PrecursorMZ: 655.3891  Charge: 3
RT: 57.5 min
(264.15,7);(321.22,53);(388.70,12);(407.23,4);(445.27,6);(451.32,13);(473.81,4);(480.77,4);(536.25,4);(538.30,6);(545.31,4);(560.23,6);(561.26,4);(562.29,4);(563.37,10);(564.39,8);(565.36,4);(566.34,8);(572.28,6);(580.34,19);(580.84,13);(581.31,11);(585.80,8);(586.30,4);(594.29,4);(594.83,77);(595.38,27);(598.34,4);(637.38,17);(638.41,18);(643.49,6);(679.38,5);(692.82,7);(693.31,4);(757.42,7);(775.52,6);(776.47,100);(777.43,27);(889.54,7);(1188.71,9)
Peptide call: GK[+304.2071]VEEVELPVEK[+304.2071] [99%]
Chemical formula: C76[13C]14H152N16[15N]4O27; Precursor mass error: -1.6 ppm; Intensity explained: 60%; Precursor neutral mass: 1963.145 Da; Order taken from the database: G1-V6
Annotation: y4++ (388.70), y5++ (445.27), y1+ (451.32), b6++ (473.81), b7++ (538.30), y2-NH3+ (563.37), b3-NH3+ (572.28), y2+ (580.34), b8-H2O++ (585.80), b8++ (594.83), b9++ (643.49), y3+ (679.38), b10++ (692.82), b11++ (757.42), y4+ (776.47), y4+ isotope (777.43), y5+ (889.54), b8+ (1188.71)

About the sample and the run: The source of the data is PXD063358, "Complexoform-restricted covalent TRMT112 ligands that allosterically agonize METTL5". Biological source: Homo sapiens. Ramos cells treated with competitors (50 µM, 3 h) then alkyne probes (10 µM, 1 h); lysate click-conjugated to biotin-azide, streptavidin-enriched, on-bead trypsin digest, TMT labelled, fractionated; C18 nanoLC, Orbitrap MS3-based TMT quantification. Conditions of this sample: strain: Ramos; material: cells; extract: streptavidin enrichment of probe-labelled proteins (protein-directed ABPP); method: TMT multiplex, MS3, Orbitrap; multiplexed conditions: DMSO or competitors FWG-1A, FWG-1B, FWG-2A, FWG-2B (50 µM, 3 h) followed by alkyne probes FWG-3A, FWG-3B, FWG-4A, FWG-4B (10 µM, 1 h); fraction: 05. Proteolysis: trypsin. Precursors were fragmented using CID. Low-resolution MS/MS; allow 0.5 m/z on fragment masses.